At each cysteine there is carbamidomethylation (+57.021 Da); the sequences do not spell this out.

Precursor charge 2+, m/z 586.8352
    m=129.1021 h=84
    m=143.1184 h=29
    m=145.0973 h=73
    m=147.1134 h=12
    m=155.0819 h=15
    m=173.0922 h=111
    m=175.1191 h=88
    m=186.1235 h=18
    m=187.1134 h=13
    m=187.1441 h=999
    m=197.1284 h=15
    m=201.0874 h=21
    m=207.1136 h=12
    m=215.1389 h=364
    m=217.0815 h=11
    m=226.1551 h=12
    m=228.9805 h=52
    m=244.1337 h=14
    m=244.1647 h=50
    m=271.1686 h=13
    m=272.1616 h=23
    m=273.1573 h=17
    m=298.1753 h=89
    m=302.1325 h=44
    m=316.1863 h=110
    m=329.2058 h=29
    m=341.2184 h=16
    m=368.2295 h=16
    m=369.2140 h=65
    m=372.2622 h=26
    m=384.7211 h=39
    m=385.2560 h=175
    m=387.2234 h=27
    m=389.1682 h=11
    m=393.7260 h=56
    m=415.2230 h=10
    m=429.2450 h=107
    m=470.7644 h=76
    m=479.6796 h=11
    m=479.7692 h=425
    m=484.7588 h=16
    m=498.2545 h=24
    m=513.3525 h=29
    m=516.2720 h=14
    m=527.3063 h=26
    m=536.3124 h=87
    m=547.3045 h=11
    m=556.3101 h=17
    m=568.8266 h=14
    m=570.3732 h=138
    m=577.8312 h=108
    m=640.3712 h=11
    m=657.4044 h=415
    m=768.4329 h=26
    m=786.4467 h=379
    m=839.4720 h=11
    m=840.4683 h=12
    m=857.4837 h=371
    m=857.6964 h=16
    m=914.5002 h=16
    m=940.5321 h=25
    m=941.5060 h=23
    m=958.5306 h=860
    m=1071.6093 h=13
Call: TLTAESGKPIR (99%)
Precursor error: -0.2 ppm
Bond coverage: 9 of 10
Fragment matches:
- 145.10: internal-TA-CO
- 155.08: internal-TA-H2O
- 173.09: internal-TA
- 175.12: y1
- 186.12: internal-GK
- 187.14: a2
- 197.13: b2-H2O
- 201.09: internal-AE
- 215.14: b2
- 217.08: internal-ES
- 226.16: internal-KP
- 273.16: internal-SGK
- 298.18: b3-H2O
- 302.13: internal-TAE
- 316.19: b3
- 329.21: y6++
- 368.23: y3-NH3
- 369.21: b4-H2O
- 384.72: y7-H2O++
- 385.26: y3
- 387.22: b4
- 389.17: internal-TAES
- 393.73: y7++
- 429.25: y8++
- 470.76: y9-H2O++
- 479.77: y9++
- 498.25: b5-H2O
- 513.35: y4
- 527.31: y10-H2O++
- 536.31: y10++
- 570.37: y5
- 577.83: precursor-H2O++
- 640.37: y6-NH3
- 657.40: y6
- 768.43: y7-H2O
- 786.45: y7
- 839.47: y8-H2O
- 857.48: y8
- 941.51: y9-NH3
- 958.53: y9
- 1071.61: y10

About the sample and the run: Sample details: organism: Metallosphaera javensis and Candidatus Micrarchaeota ARM-1; material: whole cells; treatment: co-culture with symbiont ARM-1. The peptides come from proteins digested with trypsin. Recorded with HCD fragmentation (instrument: Orbitrap Exploris 480).